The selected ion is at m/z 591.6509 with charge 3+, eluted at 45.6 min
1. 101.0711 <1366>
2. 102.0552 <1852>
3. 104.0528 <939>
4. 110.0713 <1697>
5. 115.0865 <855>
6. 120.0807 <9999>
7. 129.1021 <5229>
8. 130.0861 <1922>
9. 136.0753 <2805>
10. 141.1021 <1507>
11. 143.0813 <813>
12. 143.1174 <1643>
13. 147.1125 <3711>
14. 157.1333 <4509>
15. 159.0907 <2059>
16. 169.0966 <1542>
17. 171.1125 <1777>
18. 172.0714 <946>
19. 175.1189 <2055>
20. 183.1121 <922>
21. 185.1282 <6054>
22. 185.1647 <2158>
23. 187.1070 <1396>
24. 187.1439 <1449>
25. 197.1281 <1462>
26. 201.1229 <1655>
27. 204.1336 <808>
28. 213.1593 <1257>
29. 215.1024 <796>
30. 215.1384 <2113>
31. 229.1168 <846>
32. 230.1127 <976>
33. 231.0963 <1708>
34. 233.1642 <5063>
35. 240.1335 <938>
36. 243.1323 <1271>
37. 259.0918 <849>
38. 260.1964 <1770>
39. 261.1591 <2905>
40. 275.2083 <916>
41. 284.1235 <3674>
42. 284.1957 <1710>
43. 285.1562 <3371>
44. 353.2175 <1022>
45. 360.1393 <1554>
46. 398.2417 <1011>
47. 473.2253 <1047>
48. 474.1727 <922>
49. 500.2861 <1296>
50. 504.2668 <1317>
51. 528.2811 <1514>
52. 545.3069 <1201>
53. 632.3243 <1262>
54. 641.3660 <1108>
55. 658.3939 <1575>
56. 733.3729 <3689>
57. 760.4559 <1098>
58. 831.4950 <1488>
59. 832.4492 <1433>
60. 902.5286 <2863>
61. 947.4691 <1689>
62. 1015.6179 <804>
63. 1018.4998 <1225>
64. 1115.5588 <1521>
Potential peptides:
  LFIGNLPADVTQDELK (confidence 0.99)
Modifications: none
Mass error: -2.7 ppm
Intensity explained: 48%
Backbone bonds with an ion: 11 of 15
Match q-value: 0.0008
Protein match: RRM domain-containing protein (PCOR1329_LOCUS6585, A0ABN9Q306)
Location: 7-22
Order not shown by the fragments: L1-F2, I3-N5, D13-E14
What each peak is: imm Q (101.0711); imm E (102.0552); imm F (120.0807); y1-H2O (129.1021); y1-NH3 (130.0861); y1 (147.1125); a2 (233.1642); y2 (260.1964); b2 (261.1591); internal-PAD (284.1235); internal-IGN (285.1562); internal-IGNL (398.2417); y4 (504.2668); b5-NH3 (528.2811); b5 (545.3069); y5 (632.3243); b6-NH3 (641.3660); b6 (658.3939); y6 (733.3729); y7 (832.4492); y8 (947.4691); y9 (1018.4998); y10 (1115.5588)

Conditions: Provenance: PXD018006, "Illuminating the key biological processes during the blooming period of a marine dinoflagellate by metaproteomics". The sample material stems from Prorocentrum donghaiense. Conditions of this sample: material: cells (field phytoplankton); setting: coastal sea, dinoflagellate bloom area; extract: tryptic peptides, high-pH reversed-phase fraction. The peptides come from proteins digested with trypsin. Which instrument and fragmentation? Q Exactive HF and HCD.